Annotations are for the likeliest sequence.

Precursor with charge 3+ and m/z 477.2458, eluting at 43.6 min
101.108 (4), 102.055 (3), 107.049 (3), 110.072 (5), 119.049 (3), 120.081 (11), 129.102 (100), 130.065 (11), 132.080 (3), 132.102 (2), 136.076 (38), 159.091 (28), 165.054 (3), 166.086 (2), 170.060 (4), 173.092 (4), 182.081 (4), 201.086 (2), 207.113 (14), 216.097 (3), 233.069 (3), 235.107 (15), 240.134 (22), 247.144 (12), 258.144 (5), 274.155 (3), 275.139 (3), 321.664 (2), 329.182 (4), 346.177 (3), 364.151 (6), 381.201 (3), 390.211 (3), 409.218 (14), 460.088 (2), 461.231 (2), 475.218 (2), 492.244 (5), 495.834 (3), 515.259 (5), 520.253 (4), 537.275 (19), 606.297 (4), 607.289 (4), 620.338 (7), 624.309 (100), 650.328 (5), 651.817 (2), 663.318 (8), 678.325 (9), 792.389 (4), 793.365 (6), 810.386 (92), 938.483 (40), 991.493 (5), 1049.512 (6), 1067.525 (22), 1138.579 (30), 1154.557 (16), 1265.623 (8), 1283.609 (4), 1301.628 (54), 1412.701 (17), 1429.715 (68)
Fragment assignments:
* 166.09 = y1+ +F
* 409.22 = y3+ +SR
* 537.28 = y4+ +Q
* 624.31 = y5+ +S
* 810.39 = y6+ +W
* 938.48 = y7+ +K
* 1067.53 = y8+ +E
* 1301.63 = y10+ +YA
* 492.24 = b4+
* 620.34 = b5+ +K
* 520.25 = y4-NH3+
* 606.30 = y5-H2O+
* 793.37 = y6-NH3+
* 461.23 = y7-NH3++
* 1049.51 = y8-H2O+
* 1283.61 = y10-H2O+
* 274.16 = b2-H2O+
* 275.14 = b2-NH3+
* 346.18 = b3-NH3+
* 475.22 = b4-NH3+
* 101.11 = a1+
* 1429.72 = parent+
* 173.09 = int. AE-CO
* 201.09 = int. AE
* 207.11 = int. YA-CO
* 216.10 = int. SQ
* 235.11 = int. YA
* 240.13 = int. EK-H2O
* 258.14 = int. EK
* 329.18 = int. AEK
* 364.15 = int. YAE
* 515.26 = int. AEKW
* 102.06 = immonium E
* 120.08 = immonium F
* 136.08 = immonium Y
* 159.09 = immonium W
Peptide call: KYAEKWSQSRF 0.99
Molecular formula: C66H96N18O18
Theoretical neutral mass: 1428.7150 Da
Precursor mass error: +0.4 ppm
Intensity explained: 70%
Backbone bonds with an ion: 8 of 10
Measured neutral mass: 1428.716 Da
Order taken from the database: Y2-A3, S9-R10

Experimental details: This one is from Homo sapiens. Sample conditions: extract: MHC class I immunoprecipitated peptides. Peptides analyzed as is, no protease digest. Instrument for these spectra: orbitrap.